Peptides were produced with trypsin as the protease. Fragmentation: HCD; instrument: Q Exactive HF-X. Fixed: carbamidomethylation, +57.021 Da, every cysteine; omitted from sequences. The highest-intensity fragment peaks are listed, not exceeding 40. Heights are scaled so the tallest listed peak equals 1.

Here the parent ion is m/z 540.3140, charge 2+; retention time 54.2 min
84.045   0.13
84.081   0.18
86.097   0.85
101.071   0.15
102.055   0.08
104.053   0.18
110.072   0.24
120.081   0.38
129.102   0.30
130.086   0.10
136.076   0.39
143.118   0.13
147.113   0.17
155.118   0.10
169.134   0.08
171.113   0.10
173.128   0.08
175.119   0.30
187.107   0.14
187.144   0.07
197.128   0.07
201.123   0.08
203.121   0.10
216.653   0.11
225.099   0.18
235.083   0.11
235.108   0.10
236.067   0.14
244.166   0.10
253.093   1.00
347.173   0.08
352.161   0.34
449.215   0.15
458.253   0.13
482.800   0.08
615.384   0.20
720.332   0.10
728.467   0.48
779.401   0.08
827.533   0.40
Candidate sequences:
#1 DHVIVEVLR - 0.99
Modifications: none
Molecular formula: C48H82N14O14
Mass error: -0.0 ppm
Explained intensity: 54%
Cleavages seen: 5 of 8
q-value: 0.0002
Neutral mass: 1078.613 Da
Labelled peaks: {"84.045": "imm. E-18", "86.097": "imm. L/I", "102.055": "imm. E", "110.072": "imm. H", "175.119": "y1", "225.099": "a2", "235.083": "b2-18", "253.093": "b2", "352.161": "b3", "482.800": "y8^2", "615.384": "y5", "728.467": "y6", "827.533": "y7"}